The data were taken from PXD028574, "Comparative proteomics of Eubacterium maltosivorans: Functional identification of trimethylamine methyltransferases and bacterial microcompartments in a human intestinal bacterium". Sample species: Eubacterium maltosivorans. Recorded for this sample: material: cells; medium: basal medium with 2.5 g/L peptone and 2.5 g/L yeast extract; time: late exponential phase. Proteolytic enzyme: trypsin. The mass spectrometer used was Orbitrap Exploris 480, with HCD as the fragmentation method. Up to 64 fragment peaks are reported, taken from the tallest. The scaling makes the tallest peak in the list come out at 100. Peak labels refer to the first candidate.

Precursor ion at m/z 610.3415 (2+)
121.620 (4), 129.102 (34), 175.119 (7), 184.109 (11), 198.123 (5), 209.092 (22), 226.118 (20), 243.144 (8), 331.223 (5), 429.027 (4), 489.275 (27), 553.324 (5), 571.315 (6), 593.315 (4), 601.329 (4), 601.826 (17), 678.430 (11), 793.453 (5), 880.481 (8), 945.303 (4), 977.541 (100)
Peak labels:
ion	m/z
y1 +R	175.119
y5	678.430
y6 +D	793.453
y7 +S	880.481
y8 +P	977.541
y8²⁺	489.275
y9²⁺ +K	553.324
b2 +NK	243.144
b2-NH3	226.118
precursor-NH3²⁺	601.826
Proposed peptide: NKPSDKYIVR
Reliability: firm, 99%
Calculated mass: 1218.6721 Da | Bonds covered: 6 of 9 | Protein: Large ribosomal subunit protein uL2 (rplB, A0A4V1GM18) | Residues: 263-272 | Neutral mass: 1218.668 Da | Order not shown by the fragments: K6-V9